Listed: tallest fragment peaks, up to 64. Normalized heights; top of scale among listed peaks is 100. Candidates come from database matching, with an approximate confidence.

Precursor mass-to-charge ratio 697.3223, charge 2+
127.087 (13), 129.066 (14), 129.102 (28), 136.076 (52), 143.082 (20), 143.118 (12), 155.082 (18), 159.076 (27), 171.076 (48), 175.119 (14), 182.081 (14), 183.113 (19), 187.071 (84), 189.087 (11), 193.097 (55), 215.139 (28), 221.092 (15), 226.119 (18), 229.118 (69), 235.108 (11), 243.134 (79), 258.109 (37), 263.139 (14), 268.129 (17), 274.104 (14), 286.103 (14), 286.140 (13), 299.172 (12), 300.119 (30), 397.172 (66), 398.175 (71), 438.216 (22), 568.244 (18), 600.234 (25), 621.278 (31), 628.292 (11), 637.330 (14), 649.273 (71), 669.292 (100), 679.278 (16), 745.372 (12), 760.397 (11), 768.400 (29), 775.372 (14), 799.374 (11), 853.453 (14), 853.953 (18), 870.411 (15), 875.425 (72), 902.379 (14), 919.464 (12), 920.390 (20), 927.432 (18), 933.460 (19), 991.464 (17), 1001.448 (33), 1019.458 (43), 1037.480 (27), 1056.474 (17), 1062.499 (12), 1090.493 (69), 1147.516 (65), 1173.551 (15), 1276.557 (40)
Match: GYSFGHPSSVAGEV
Certainty: 99%
Next best: nothing close
Formula: C62H88N16O21; Error: -0.7 ppm; Bond coverage: 7 of 13; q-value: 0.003; Protein match: Carbamoyl-phosphate synthase [ammonia], mitochondrial (CPS1, P31327); Residues: 58-71; Taxon: Homo sapiens; Termini: one end was not made by the enzyme; Residues the ladder does not order: G1-Y2, S3-H6, P7-S9
Peak annotations:
mz,ion
745.372,y8+
1173.551,y12+
221.092,b2+
649.273,b6+
920.390,b9+
1019.458,b10+
1090.493,b11+
1147.516,b12+
1276.557,b13+
229.118,y2-H2O+
286.140,y3-H2O+
902.379,b9-H2O+
1001.448,b10-H2O+
193.097,a2+
621.278,a6+
991.464,a10+
1062.499,a11+
258.109,AGE internal
136.076,Imm-Y

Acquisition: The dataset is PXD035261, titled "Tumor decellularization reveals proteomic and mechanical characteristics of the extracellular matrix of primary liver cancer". The sample analysed here came from Homo sapiens. The study characterizes the extracellular matrix of primary liver cancers (hepatocellular carcinoma and cholangiocarcinoma) by decellularizing tumor and adjacent liver tissue and profiling the matrix proteome, alongside mechanical testing. Tumor and adjacent non-tumor matrix scaffolds from patients were analyzed by label-free proteomics, some with repeat injections. The digesting enzyme was trypsin. Acquisition details: instrument Orbitrap Fusion Lumos, fragmentation HCD.